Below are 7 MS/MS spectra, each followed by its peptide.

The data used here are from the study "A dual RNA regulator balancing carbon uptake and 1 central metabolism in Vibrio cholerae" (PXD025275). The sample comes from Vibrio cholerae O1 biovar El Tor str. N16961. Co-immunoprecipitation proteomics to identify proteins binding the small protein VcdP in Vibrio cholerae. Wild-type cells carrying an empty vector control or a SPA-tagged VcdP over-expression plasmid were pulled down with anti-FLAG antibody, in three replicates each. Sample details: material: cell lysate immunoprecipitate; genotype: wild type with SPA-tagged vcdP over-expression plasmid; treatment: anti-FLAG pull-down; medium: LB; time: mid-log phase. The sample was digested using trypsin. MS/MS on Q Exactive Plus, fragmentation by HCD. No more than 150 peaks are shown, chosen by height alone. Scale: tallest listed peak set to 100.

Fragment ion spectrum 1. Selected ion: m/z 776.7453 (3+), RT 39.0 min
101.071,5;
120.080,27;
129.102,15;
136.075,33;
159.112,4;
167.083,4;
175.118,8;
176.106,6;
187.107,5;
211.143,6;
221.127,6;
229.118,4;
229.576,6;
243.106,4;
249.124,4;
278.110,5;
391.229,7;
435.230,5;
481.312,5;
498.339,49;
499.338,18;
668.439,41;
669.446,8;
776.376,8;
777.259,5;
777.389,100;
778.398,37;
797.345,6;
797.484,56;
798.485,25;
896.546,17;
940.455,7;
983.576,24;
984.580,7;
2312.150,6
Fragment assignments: 175.118 is y(1) | 498.339 is y(4) | 668.439 is y(6) | 797.484 is y(7) | 896.546 is y(8) | 983.576 is y(9) | 249.124 is b(2) | 940.455 is b(9) | 481.312 is y(4)-NH3 | 221.127 is a(2) | 159.112 is int SV-CO | 187.107 is int SV | 211.143 is int IP | 229.118 is int VE | 243.106 is int NQ | 278.110 is int YN | 101.071 is immonium Q | 120.080 is immonium F | 136.075 is immonium Y | 499.338 is y(4) isotope | 669.446 is y(6) isotope | 798.485 is y(7) isotope | 984.580 is y(9) isotope
Rank 1: FTGLYTSAVYNQSVEGIPLIR
Confidence: fairly high, 90%
Stretches of unproven order: F1-T2, G3-V9, Y10-Q12, G16-I17, P18-I20

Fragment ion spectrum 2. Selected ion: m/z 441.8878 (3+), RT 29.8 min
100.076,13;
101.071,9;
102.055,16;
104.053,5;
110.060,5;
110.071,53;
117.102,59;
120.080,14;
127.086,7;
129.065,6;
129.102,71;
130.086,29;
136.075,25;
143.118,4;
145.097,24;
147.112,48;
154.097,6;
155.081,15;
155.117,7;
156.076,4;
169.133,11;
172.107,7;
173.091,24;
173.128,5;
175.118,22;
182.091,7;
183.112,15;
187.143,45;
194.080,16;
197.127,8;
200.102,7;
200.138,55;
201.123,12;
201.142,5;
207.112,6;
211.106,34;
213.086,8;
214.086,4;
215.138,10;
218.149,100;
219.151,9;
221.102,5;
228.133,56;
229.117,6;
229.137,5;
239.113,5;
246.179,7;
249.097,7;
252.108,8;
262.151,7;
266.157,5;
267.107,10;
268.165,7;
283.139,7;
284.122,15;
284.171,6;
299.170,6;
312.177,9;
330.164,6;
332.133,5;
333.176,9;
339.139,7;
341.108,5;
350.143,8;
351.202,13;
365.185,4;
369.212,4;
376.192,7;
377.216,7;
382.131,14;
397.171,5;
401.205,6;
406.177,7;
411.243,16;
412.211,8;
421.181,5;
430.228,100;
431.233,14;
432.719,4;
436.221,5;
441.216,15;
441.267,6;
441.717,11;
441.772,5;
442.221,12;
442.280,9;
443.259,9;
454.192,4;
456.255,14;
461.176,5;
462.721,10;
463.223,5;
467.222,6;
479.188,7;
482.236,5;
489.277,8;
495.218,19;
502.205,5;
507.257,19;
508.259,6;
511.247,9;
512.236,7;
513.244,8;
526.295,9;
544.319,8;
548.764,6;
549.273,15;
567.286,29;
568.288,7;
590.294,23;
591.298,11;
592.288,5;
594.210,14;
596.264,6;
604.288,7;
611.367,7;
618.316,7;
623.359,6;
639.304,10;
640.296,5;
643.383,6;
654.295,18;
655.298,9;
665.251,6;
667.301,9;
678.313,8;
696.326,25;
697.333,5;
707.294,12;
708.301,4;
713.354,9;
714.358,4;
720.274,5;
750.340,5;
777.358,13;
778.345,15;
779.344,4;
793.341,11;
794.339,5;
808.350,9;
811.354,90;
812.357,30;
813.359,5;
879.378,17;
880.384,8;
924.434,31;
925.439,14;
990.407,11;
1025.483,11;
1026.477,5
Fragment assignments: 147.112 is y(1) | 218.149 is y(2) | 333.176 is y(3) | 430.228 is y(4) | 567.286 is y(5) | 696.326 is y(6) | 811.354 is y(7) | 406.177 is y(7)^2 | 924.434 is y(8) | 462.721 is y(8)^2 | 1025.483 is y(9) | 513.244 is y(9)^2 | 548.764 is y(10)^2 | 228.133 is b(2) | 299.170 is b(3) | 129.102 is y(1)-H2O | 130.086 is y(1)-NH3 | 201.123 is y(2)-NH3 | 549.273 is y(5)-H2O | 678.313 is y(6)-H2O | 793.341 is y(7)-H2O | 397.171 is y(7)-H2O^2 | 211.106 is b(2)-NH3 | 200.138 is a(2) | 145.097 is int AT-CO | 155.081 is int AT-H2O | 172.107 is int QA-CO | 173.091 is int AT | 187.143 is int TI-CO | 197.127 is int TI-H2O | 200.102 is int QA | 213.086 is int PD | 215.138 is int TI | 229.117 is int ID | 239.113 is int EH-CO | 249.097 is int EH-H2O | 267.107 is int EH | 284.122 is int PDA | 330.164 is int TID | 350.143 is int HPD | 382.131 is int DEH | 421.181 is int HPDA | 479.188 is int DEHP | 495.218 is int IDEH | 101.071 is immonium Q | 102.055 is immonium E | 110.071 is immonium H | 201.142 is a(2) isotope | 219.151 is y(2) isotope | 229.137 is b(2) isotope | 431.233 is y(4) isotope | 463.223 is y(8)^2 isotope | 568.288 is y(5) isotope | 697.333 is y(6) isotope | 794.339 is y(7)-H2O isotope | 812.357 is y(7) isotope | 813.359 is y(7) 2nd isotope | 925.439 is y(8) isotope | 1026.477 is y(9) isotope
Rank 1: VQATIDEHPDAK
Confidence: high, 99%
Stretches of unproven order: V1-Q2

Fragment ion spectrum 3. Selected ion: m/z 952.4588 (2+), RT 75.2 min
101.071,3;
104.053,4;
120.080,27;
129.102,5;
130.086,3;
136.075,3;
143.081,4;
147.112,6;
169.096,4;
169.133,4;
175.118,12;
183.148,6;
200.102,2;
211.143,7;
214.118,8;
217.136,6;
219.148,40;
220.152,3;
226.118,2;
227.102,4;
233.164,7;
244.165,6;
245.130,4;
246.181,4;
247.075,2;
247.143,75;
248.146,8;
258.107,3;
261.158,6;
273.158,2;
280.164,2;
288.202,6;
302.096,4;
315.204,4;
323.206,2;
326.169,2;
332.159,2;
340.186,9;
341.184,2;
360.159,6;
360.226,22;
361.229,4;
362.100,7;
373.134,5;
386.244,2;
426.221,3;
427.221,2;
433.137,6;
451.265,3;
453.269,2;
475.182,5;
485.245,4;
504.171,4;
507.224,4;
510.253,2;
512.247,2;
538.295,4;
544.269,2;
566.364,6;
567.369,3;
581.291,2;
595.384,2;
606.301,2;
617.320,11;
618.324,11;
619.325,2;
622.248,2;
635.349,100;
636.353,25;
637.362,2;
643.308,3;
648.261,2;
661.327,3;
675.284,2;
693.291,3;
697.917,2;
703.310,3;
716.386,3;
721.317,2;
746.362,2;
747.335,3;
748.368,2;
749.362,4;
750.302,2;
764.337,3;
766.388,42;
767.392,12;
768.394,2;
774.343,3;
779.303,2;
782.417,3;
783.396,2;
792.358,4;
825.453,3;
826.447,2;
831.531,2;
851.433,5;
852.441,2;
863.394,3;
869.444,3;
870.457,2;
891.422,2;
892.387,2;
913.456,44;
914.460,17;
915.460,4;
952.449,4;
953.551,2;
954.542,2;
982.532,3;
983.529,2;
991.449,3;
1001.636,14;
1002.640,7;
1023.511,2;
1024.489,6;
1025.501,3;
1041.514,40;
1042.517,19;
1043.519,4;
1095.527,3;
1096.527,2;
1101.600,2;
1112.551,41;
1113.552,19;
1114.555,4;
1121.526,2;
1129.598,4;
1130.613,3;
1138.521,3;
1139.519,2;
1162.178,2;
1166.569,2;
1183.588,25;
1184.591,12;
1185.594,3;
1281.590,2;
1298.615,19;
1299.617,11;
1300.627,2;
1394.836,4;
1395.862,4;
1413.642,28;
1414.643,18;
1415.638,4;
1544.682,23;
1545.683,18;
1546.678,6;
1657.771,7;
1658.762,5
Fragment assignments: 175.118 is y(1) | 288.202 is y(2) | 451.265 is y(3) | 538.295 is y(4) | 635.349 is y(5) | 766.388 is y(6) | 913.456 is y(7) | 1041.514 is y(8) | 1112.551 is y(9) | 1183.588 is y(10) | 1298.615 is y(11) | 1413.642 is y(12) | 1544.682 is y(13) | 1657.771 is y(14) | 247.143 is b(2) | 360.226 is b(3) | 721.317 is b(6) | 792.358 is b(7) | 863.394 is b(8) | 991.449 is b(9) | 1138.521 is b(10) | 618.324 is y(5)-NH3 | 749.362 is y(6)-NH3 | 1023.511 is y(8)-H2O | 1024.489 is y(8)-NH3 | 1095.527 is y(9)-NH3 | 1166.569 is y(10)-NH3 | 1281.590 is y(11)-NH3 | 764.337 is y(13)-NH3^2 | 703.310 is b(6)-H2O | 774.343 is b(7)-H2O | 219.148 is a(2) | 952.449 is precursor^2 | 143.081 is int AA | 200.102 is int AQ | 217.136 is int IM-CO | 233.164 is int FI-CO | 245.130 is int IM | 247.075 is int MD | 258.107 is int DAA | 261.158 is int FI | 302.096 is int DDA | 360.159 is int IMD | 362.100 is int MDD | 373.134 is int DDAA | 433.137 is int MDDA | 475.182 is int IMDD | 507.224 is int FIMD | 101.071 is immonium Q | 104.053 is immonium M | 120.080 is immonium F | 136.075 is immonium Y | 220.152 is a(2) isotope | 248.146 is b(2) isotope | 361.229 is b(3) isotope | 619.325 is y(5)-NH3 isotope | 636.353 is y(5) isotope | 637.362 is y(5) 2nd isotope | 767.392 is y(6) isotope | 768.394 is y(6) 2nd isotope | 914.460 is y(7) isotope | 915.460 is y(7) 2nd isotope | 1025.501 is y(8)-NH3 isotope | 1042.517 is y(8) isotope | 1043.519 is y(8) 2nd isotope | 1096.527 is y(9)-NH3 isotope | 1113.552 is y(9) isotope | 1114.555 is y(9) 2nd isotope | 1139.519 is b(10) isotope | 1184.591 is y(10) isotope | 1185.594 is y(10) 2nd isotope | 1299.617 is y(11) isotope | 1300.627 is y(11) 2nd isotope | 1414.643 is y(12) isotope | 1415.638 is y(12) 2nd isotope | 1545.683 is y(13) isotope | 1546.678 is y(13) 2nd isotope | 1658.762 is y(14) isotope
Rank 1: VFIMDDAAQFMPSYLR
Confidence: high, 99%
Stretches of unproven order: V1-F2

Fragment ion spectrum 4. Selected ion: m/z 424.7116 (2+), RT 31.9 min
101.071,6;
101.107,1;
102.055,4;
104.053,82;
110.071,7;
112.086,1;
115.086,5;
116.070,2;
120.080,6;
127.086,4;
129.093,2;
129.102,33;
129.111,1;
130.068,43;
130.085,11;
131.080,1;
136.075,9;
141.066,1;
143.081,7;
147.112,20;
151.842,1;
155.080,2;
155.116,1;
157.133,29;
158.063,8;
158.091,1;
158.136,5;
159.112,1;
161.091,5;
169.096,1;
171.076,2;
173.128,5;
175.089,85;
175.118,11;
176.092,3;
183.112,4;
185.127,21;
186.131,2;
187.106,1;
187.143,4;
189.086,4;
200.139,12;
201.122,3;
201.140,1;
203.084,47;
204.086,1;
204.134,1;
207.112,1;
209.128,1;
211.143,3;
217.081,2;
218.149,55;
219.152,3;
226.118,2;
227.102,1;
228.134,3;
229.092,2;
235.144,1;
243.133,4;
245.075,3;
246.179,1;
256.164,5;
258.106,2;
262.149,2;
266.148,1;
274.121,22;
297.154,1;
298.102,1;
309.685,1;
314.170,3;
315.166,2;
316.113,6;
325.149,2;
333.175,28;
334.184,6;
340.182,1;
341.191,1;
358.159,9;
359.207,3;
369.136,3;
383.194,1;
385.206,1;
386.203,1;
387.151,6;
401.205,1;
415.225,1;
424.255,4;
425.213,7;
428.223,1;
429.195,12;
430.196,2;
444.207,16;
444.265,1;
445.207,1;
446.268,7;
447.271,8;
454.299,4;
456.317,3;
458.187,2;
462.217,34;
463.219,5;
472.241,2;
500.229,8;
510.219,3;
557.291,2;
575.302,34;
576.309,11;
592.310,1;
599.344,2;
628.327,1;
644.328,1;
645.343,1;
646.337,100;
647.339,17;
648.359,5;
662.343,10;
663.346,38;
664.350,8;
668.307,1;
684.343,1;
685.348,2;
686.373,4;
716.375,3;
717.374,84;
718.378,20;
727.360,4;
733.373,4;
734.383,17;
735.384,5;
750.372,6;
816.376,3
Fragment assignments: 147.112 is y(1) | 218.149 is y(2) | 333.175 is y(3) | 462.217 is y(4) | 575.302 is y(5) | 646.337 is y(6) | 717.374 is y(7) | 203.084 is b(2) | 274.121 is b(3) | 129.102 is y(1)-H2O | 130.085 is y(1)-NH3 | 200.139 is y(2)-H2O | 201.122 is y(2)-NH3 | 315.166 is y(3)-H2O | 444.207 is y(4)-H2O | 557.291 is y(5)-H2O | 628.327 is y(6)-H2O | 175.089 is a(2) | 115.086 is int AA-CO | 143.081 is int AA | 157.133 is int AI-CO | 185.127 is int AI | 217.081 is int ED-CO | 243.133 is int IE | 245.075 is int ED | 256.164 is int AAI | 298.102 is int EDA-H2O | 314.170 is int AIE | 316.113 is int EDA | 358.159 is int IED | 385.206 is int AAIE | 429.195 is int AIED | 101.107 is immonium K | 102.055 is immonium E | 104.053 is immonium M | 158.136 is int AI-CO isotope | 176.092 is a(2) isotope | 186.131 is int AI isotope | 201.140 is y(2)-H2O isotope | 204.086 is b(2) isotope | 219.152 is y(2) isotope | 430.196 is int AIED isotope | 445.207 is y(4)-H2O isotope | 463.219 is y(4) isotope | 576.309 is y(5) isotope | 647.339 is y(6) isotope | 718.378 is y(7) isotope
Rank 1: MAAIEDAK
Confidence: high, 99%
Stretches of unproven order: none

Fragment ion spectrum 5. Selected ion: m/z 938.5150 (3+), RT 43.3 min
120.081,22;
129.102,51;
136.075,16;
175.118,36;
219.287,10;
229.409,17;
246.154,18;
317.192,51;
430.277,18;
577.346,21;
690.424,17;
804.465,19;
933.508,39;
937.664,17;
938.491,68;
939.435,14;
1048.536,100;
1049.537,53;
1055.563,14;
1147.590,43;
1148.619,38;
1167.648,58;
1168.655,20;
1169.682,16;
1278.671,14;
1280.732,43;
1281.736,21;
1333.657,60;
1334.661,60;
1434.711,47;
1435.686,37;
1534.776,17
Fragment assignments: 175.118 is y(1) | 246.154 is y(2) | 317.192 is y(3) | 430.277 is y(4) | 577.346 is y(5) | 690.424 is y(6) | 804.465 is y(7) | 933.508 is y(8) | 1048.536 is y(9) | 1147.590 is y(10) | 1333.657 is y(12) | 1434.711 is y(13) | 1167.648 is b(10) | 1280.732 is b(11) | 120.081 is immonium F | 1049.537 is y(9) isotope | 1168.655 is b(10) isotope | 1281.736 is b(11) isotope | 1334.661 is y(12) isotope
Rank 1: LKELELNDVLIVTGEVDENLFLAAR
Confidence: high, 98%
Stretches of unproven order: L1-L10, G14-E15

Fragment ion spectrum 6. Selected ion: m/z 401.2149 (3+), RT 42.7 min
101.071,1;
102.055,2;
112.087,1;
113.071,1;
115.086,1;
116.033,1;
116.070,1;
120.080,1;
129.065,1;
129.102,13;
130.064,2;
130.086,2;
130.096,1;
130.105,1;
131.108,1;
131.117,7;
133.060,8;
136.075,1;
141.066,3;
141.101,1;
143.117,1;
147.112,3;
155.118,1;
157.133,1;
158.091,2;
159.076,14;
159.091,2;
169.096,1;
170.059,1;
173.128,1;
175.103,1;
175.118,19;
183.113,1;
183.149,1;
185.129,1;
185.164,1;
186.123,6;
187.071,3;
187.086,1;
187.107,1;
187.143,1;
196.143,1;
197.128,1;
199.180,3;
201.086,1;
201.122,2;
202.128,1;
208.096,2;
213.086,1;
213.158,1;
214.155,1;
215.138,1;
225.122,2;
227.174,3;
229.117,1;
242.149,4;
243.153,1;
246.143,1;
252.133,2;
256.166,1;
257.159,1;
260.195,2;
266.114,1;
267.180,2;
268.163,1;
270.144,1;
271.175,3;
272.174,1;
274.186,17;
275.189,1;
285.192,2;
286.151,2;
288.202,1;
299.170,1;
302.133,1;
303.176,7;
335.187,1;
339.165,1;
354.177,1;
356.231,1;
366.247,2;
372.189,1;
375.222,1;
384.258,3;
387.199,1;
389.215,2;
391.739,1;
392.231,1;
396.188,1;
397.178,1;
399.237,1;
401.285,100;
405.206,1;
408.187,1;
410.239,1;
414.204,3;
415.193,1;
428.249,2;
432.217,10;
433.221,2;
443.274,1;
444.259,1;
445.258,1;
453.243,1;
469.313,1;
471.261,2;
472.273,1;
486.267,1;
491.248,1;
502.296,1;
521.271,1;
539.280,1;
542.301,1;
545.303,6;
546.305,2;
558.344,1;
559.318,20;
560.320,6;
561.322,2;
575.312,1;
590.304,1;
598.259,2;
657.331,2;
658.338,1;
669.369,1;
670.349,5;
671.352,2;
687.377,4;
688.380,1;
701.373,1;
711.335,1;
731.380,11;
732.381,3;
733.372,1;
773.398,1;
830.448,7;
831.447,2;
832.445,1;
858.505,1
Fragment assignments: 175.118 is y(1) | 303.176 is y(2) | 432.217 is y(3) | 545.303 is y(4) | 731.380 is y(5) | 830.448 is y(6) | 187.071 is b(2) | 372.189 is b(4) | 657.331 is b(6) | 158.091 is y(1)-NH3 | 286.151 is y(2)-NH3 | 414.204 is y(3)-H2O | 415.193 is y(3)-NH3 | 208.096 is y(3)-NH3^2 | 354.177 is b(4)-H2O | 453.243 is b(5)-H2O | 159.076 is a(2) | 257.159 is int AGK | 285.192 is int GKV | 356.231 is int AGKV | 399.237 is int VWI | 101.071 is immonium Q | 102.055 is immonium E | 112.087 is immonium R-NH3 | 159.091 is immonium W | 433.221 is y(3) isotope | 546.305 is y(4) isotope | 658.338 is b(6) isotope | 732.381 is y(5) isotope | 831.447 is y(6) isotope | 832.445 is y(6) 2nd isotope
Rank 1: DAGKVWIEQR
Confidence: high, 99%
Stretches of unproven order: D1-A2, G3-K4

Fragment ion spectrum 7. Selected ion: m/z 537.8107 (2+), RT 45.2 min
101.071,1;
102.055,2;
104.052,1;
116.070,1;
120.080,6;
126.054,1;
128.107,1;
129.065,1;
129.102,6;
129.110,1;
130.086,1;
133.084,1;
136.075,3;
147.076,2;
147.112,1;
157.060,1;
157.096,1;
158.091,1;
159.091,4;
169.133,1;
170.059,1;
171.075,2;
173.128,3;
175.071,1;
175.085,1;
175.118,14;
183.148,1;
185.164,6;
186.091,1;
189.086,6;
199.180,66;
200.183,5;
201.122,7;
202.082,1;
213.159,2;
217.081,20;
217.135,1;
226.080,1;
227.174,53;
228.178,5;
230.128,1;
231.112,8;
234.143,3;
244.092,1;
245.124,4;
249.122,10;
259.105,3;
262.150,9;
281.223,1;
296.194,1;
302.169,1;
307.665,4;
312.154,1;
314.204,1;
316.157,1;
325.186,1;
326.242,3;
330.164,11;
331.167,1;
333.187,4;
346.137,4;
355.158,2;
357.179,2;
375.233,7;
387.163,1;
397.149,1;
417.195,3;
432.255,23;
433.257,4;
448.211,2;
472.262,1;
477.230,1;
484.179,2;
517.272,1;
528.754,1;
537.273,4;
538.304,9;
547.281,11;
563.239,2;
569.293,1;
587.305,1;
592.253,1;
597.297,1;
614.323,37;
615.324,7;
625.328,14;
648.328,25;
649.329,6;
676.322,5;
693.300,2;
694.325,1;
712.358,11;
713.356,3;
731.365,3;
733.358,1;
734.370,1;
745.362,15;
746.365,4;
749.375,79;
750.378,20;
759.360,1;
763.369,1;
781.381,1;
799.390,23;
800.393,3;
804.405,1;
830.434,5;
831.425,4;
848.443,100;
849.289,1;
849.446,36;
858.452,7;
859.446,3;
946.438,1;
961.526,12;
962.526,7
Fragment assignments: 175.118 is y(1) | 262.150 is y(2) | 333.187 is y(3) | 432.255 is y(4) | 547.281 is y(5) | 648.328 is y(6) | 749.375 is y(7) | 848.443 is y(8) | 961.526 is y(9) | 227.174 is b(2) | 326.242 is b(3) | 158.091 is y(1)-NH3 | 245.124 is y(2)-NH3 | 316.157 is y(3)-NH3 | 731.365 is y(7)-H2O | 830.434 is y(8)-H2O | 472.262 is y(9)-H2O^2 | 199.180 is a(2) | 173.128 is int VT-CO | 185.164 is int LV-CO | 189.086 is int TD-CO | 201.122 is int VT | 213.159 is int LV | 217.081 is int TD | 296.194 is int LVT-H2O | 302.169 is int VTT | 314.204 is int LVT | 417.195 is int VTTD | 200.183 is a(2) isotope | 228.178 is b(2) isotope | 433.257 is y(4) isotope | 649.329 is y(6) isotope | 750.378 is y(7) isotope | 849.446 is y(8) isotope | 962.526 is y(9) isotope
Rank 1: ILVTTDVASR
Confidence: high, 99%
Stretches of unproven order: none